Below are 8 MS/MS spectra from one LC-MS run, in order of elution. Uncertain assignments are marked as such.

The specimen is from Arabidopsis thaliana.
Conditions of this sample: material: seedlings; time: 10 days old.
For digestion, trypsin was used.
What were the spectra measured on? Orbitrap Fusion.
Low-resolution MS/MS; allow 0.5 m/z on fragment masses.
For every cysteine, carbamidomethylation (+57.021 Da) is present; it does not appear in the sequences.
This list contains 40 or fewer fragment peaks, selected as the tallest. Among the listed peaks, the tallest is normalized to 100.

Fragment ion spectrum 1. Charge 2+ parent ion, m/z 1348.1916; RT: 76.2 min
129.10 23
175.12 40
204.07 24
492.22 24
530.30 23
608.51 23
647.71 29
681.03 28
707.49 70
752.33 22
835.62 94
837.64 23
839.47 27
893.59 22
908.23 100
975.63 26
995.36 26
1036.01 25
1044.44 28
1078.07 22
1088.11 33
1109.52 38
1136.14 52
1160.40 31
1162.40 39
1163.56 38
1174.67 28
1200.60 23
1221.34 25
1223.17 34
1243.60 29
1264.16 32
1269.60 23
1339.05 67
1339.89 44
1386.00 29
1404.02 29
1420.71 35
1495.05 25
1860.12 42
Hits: unassigned

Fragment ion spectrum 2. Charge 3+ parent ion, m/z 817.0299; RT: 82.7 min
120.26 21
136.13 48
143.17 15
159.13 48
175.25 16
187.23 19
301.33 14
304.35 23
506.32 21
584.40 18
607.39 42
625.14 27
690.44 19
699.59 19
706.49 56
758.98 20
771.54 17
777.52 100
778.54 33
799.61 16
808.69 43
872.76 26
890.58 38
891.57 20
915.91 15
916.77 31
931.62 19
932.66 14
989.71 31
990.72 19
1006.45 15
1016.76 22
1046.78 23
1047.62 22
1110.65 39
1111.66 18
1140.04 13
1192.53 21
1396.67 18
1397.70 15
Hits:
1) DSW[+15.9949]DRESNWFGYIAVTSDER	50%
2) DSWDRESNW[+15.9949]FGYIAVTSDER	15%
Same sequence; the site is what is uncertain.
Explained peaks (top candidate):
m/z 777.52: y7
m/z 706.49: y6
m/z 159.13: imm. W
m/z 136.13: imm. Y
m/z 607.39: y5
m/z 1110.65: y10
m/z 890.58: y8
m/z 778.54: y7 isotope
m/z 872.76: b14++
m/z 304.35: y2 or y5++
m/z 120.26: imm. F
m/z 506.32: y4
m/z 1192.53: b9
m/z 891.57: y8 isotope
m/z 1111.66: y10 isotope
m/z 1396.67: b11
m/z 771.54: b12-H2O++
m/z 175.25: y1
m/z 1006.45: b8
m/z 1397.70: b11 isotope

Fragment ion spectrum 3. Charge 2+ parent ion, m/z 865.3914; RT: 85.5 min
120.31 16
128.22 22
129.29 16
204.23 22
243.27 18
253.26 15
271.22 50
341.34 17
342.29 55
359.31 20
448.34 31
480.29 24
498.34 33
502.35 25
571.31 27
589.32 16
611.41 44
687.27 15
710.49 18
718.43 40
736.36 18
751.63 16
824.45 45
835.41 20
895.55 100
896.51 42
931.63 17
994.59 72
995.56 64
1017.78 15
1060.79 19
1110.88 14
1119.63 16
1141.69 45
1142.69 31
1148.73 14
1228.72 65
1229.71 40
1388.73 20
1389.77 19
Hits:
1) [+42.0106]-LDACSFVANVYDEGK	85%
Molecular formula: C75H112N18O27S; Bonds covered: 11 of 14
Explained peaks:
m/z 895.55: y8
m/z 994.59: y9
m/z 1228.72: y11
m/z 342.29: b3
m/z 271.22: b2
m/z 1141.69: y10
m/z 824.45: y7
m/z 611.41: y5
m/z 896.51: y8 isotope
m/z 1229.71: y11 isotope
m/z 718.43: b6-H2O
m/z 448.34: y4
m/z 1142.69: y10 isotope
m/z 571.31: b5-H2O
m/z 502.35: b4
m/z 128.22: a1
m/z 204.23: y2
m/z 835.41: b7
m/z 1388.73: y12
m/z 1389.77: y12 isotope
m/z 710.49: y6
m/z 243.27: a2
m/z 736.36: b6
m/z 120.31: imm. F
m/z 1119.63: b10
m/z 589.32: b5
m/z 253.26: b2-H2O

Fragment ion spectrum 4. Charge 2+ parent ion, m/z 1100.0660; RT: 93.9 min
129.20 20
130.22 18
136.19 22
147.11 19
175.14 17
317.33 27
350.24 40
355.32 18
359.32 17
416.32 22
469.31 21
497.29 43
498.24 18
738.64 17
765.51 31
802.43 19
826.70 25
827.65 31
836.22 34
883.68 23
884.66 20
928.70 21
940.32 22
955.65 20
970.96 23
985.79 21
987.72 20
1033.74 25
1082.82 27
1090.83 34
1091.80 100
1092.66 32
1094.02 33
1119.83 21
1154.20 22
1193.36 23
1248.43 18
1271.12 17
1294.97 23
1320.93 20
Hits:
1) [+26.0157]-HADFPGSNNGTGLFQTIVGLK	40%
Explained peaks:
m/z 497.29: b4
m/z 350.24: b3
m/z 836.22: b16++
m/z 1090.83: parent-H2O++
m/z 317.33: y3
m/z 416.32: y4
m/z 136.19: a1
m/z 469.31: a4
m/z 129.20: y1-H2O
m/z 147.11: y1
m/z 498.24: b4 isotope

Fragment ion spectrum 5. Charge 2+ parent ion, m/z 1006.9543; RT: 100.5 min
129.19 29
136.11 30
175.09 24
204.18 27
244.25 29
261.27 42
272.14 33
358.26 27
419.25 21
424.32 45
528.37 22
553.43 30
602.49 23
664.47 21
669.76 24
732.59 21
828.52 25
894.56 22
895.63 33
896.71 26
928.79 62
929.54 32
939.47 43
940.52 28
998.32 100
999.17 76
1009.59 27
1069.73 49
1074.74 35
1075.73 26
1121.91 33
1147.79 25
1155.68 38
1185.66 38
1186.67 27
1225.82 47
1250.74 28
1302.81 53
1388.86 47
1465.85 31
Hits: no reliable match

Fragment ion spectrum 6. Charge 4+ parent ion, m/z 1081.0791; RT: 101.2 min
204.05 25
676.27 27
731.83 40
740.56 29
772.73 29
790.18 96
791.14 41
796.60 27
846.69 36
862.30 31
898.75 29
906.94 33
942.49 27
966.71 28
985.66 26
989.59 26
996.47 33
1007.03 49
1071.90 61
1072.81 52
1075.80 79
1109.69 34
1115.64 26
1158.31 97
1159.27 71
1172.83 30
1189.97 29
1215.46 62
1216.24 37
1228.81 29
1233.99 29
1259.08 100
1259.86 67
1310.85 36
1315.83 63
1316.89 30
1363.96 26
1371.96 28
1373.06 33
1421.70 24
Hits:
1) RGNILELGPENASQVILSNPVLNEGALEELMKDQYLKPK at M+1	30%
2) RGNILELGPENASQVILSN[+0.9840]PVLNEGALEELMKDQYLKPK	10%
A deamidated peptide is hard to tell from a heavier isotope of the unmodified one.
Explained peaks (top candidate):
m/z 1259.08: y22++
m/z 1158.31: y20++ or b22++
m/z 790.18: b15++
m/z 1215.46: y21++ or b23++
m/z 846.69: b16++
m/z 1109.69: y19++
m/z 740.56: b14++
m/z 772.73: y20+++
m/z 1371.96: y24++
m/z 796.60: b7
m/z 676.27: b13++
m/z 1421.70: y25++

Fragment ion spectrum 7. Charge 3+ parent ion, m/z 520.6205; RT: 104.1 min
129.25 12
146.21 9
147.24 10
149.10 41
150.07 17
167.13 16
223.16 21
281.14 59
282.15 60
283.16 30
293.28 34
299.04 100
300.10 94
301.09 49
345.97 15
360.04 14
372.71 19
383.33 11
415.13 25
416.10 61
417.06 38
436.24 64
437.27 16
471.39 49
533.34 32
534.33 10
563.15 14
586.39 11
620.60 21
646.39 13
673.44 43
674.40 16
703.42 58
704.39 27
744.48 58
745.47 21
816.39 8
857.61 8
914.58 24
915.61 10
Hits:
1) [+26.0157]-FFDPLGLASDPVKK	90%
Bonds covered: 10 of 13
Explained peaks:
m/z 436.24: b3
m/z 703.42: b6
m/z 744.48: y7
m/z 471.39: y4
m/z 673.44: y6
m/z 293.28: a2
m/z 533.34: b4
m/z 704.39: b6 isotope
m/z 914.58: y9
m/z 745.47: y7 isotope
m/z 620.60: y12++
m/z 372.71: y7++
m/z 437.27: b3 isotope
m/z 674.40: y6 isotope
m/z 563.15: y11++
m/z 646.39: b5
m/z 586.39: y5
m/z 915.61: y9 isotope
m/z 147.24: y1
m/z 534.33: b4 isotope
m/z 146.21: a1
m/z 816.39: b7
m/z 857.61: y8

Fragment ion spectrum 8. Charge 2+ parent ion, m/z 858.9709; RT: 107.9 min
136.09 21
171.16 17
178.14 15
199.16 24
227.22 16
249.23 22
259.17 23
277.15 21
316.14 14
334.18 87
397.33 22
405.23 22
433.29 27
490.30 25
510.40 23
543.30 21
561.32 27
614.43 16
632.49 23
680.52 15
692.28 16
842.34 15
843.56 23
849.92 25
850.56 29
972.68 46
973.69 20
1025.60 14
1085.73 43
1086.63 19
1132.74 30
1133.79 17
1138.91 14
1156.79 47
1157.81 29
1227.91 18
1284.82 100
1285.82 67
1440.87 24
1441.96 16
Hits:
1) [+42.0106]-YAGVGAAIEYAVLHLK	85%
Molecular formula: C81H125N19O22; Bonds covered: 11 of 15
Explained peaks:
m/z 1284.82: y12
m/z 334.18: b3
m/z 1285.82: y12 isotope
m/z 1156.79: y10
m/z 972.68: y8
m/z 1085.73: y9
m/z 1157.81: y10 isotope
m/z 561.32: b6
m/z 433.29: b4
m/z 490.30: b5
m/z 849.92: parent-H2O++
m/z 1440.87: y14
m/z 510.40: y4
m/z 843.56: y7
m/z 632.49: b7
m/z 259.17: b2-H2O
m/z 405.23: a4
m/z 249.23: a2
m/z 397.33: y3
m/z 277.15: b2
m/z 543.30: b6-H2O
m/z 136.09: imm. Y
m/z 973.69: y8 isotope
m/z 1086.63: y9 isotope
m/z 1227.91: y11
m/z 1441.96: y14 isotope
m/z 614.43: b7-H2O or y11++
m/z 680.52: y6
m/z 178.14: a1
m/z 316.14: b3-H2O